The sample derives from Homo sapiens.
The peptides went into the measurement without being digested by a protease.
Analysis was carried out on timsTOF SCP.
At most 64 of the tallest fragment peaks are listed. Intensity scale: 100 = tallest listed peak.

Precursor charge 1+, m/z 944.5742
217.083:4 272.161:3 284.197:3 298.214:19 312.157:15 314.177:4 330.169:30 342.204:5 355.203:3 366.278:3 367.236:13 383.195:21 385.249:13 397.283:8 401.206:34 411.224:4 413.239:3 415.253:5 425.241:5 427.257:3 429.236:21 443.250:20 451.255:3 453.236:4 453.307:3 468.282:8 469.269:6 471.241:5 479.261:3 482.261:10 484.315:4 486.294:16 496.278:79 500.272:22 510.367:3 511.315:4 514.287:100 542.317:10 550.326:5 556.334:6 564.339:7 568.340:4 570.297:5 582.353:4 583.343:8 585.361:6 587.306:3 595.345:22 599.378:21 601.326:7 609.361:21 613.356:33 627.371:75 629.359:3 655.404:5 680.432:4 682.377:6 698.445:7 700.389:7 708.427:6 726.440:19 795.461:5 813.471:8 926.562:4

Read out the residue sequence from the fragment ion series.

With a charge of 1+, the precursor at m/z 944.5742 amounts to 943.567 Da as a neutral molecule.

b fragments, read from the N-terminus, starting with one proton (1.007):
b(n) 298.214: +297.207 = a gap of unknown composition
b(n) 385.249: +87.035 = S
b(n) 514.287: +129.038 = E
b(n) 627.371: +113.084 = L/I
b(n) 726.440: +99.069 = V
b(n) 813.471: +87.031 = S
From the last b ion to the whole peptide (MH+, less water): 113.09 = L/I

What the steps support is [297.207]SELVSL; they leave the rest open. I and L are not distinguished.

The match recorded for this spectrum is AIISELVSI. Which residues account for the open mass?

297.207 = AII (calculated 297.205)
Whole peptide: calculated 943.559 Da, measured 943.567.

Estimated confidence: 99%
Fragment assignments:
514.287: b5
496.278: b5-H2O
627.371: b6
330.169: int(ISE)
429.236: int(SELV)
599.378: a6
609.361: b6-H2O
443.250: int(IISE)
726.440: b7
298.214: b3
486.294: a5
312.157: int(ISE-H2O)
367.236: b4-H2O
385.249: b4
542.317: y5-H2O
813.471: b8
698.445: a7
708.427: b7-H2O
342.204: int(ELV)
795.461: b8-H2O
217.083: int(SE)
926.562: parent-H2O